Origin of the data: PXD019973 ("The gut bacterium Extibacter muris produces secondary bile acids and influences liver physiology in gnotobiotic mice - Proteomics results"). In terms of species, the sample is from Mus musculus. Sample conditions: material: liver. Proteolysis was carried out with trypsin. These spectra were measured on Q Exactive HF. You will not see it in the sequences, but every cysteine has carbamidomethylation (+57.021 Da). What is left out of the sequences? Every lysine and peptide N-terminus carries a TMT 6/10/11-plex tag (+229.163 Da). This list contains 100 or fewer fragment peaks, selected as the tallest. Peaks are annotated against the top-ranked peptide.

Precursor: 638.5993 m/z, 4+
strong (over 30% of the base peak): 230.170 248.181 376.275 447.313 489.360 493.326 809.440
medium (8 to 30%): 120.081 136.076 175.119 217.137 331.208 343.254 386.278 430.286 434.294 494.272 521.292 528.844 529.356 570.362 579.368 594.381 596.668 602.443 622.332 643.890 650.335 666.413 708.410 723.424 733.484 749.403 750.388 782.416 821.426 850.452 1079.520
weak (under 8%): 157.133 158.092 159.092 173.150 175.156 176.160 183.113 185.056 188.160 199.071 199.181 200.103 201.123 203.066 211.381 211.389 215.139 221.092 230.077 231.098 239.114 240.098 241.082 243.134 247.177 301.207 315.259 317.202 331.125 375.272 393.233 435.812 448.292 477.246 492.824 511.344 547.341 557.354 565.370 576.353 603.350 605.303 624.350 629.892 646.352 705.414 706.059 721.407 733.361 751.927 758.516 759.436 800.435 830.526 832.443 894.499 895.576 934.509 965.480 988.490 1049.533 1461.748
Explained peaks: 175.119 [y1 +R]; 331.208 [y3 +GV]; 494.272 [y4 +Y]; 622.332 [y5 +Q]; 750.388 [y6 +Q]; 821.426 [y7 +A]; 934.509 [y8 +L]; 1049.533 [y9 +D]; 343.254 [b1 +L]; 386.278 [b3^2 +AK]; 435.812 [b4^2 +V]; 493.326 [b5^2 +D]; 528.844 [b6^2 +A]; 579.368 [b7^2 +T]; 643.890 [b8^2 +E]; 708.410 [b9^2 +E]; 751.927 [b10^2 +S]; 809.440 [b11^2 +D]; 158.092 [y1-NH3]; 477.246 [y4-NH3]; 605.303 [y5-NH3]; 733.361 [y6-NH3]; 570.362 [b7-H2O^2]; 800.435 [b11-H2O^2]; 315.259 [a1]; 136.076 [immonium Y]; 230.170 [intact tag]
Best hit: LAKVDATEESDLAQQYGVR
Probability: 0.99
PTMs: only the fixed ones
Theoretical neutral mass: 2550.3695 Da
Intensity explained: 38%
Source protein: Protein disulfide-isomerase (P4hb, P09103)
Protein positions: 81-99
Protein's organism: Mus musculus